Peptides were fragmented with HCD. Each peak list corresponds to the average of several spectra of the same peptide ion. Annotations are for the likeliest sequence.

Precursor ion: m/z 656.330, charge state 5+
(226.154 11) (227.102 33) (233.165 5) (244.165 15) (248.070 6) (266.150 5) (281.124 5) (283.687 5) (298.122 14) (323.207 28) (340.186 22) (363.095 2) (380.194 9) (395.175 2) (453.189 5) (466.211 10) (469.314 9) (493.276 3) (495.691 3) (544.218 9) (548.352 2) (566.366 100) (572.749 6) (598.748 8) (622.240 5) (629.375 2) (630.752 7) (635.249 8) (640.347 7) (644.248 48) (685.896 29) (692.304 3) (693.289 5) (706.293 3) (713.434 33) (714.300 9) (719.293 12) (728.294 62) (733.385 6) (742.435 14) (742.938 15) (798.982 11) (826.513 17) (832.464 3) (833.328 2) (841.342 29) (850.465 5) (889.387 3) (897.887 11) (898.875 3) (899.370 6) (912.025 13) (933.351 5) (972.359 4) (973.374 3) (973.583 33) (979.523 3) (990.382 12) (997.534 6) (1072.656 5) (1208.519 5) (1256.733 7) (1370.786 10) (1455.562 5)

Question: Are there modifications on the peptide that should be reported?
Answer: Yes: carbamidomethylation on C2 and carbamidomethylation on C8.

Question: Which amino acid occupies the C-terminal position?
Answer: That is lysine (K).

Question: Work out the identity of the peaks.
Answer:
244.165: y2 +PK
469.314: y4 +PK
566.366: y5 +P
283.687: y5++
713.434: y6 +F
826.513: y7 +L
973.583: y8 +F
1072.656: y9 +V
1256.733: y11 +PS
1370.786: y13 +GG
685.896: y13++
742.435: y14++ +L
798.982: y15++ +L
912.025: y17++ +PE
248.070: b2 +SC[Carbamidomethyl]
363.095: b3 +D
990.382: b8
495.691: b8++
544.218: b9++ +P
644.248: b11++ +PC
728.294: b13++ +PA
841.342: b15++ +PE
897.887: b16++ +L
226.154: y2-H2O
972.359: b8-H2O
635.249: b11-H2O++
719.293: b13-H2O++
227.102: internal-PE
266.150: internal-PAP
298.122: internal-PPC
323.207: internal-PPK
340.186: internal-PEL
395.175: internal-PPCP
466.211: internal-PPCPA
742.938: y14++ isotope
973.374: b8-H2O isotope

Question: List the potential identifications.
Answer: SC[Carbamidomethyl]DKTHTC[Carbamidomethyl]PPCPAPELLGGPSVFLFPPKPK
Confidence in the match: 0.99

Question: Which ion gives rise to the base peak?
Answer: The m/z 566.366 peak is y5, meaning the last 5 residues (PPKPK), charge 1+.

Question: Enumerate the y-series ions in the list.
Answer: y2, y4, y5, y6, y7, y8, y9, y11, y13, y14, y15 and y17.

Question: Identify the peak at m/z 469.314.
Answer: The peak at m/z 469.314 is assigned to y4, which represents the last 4 residues (PKPK), charge 1+.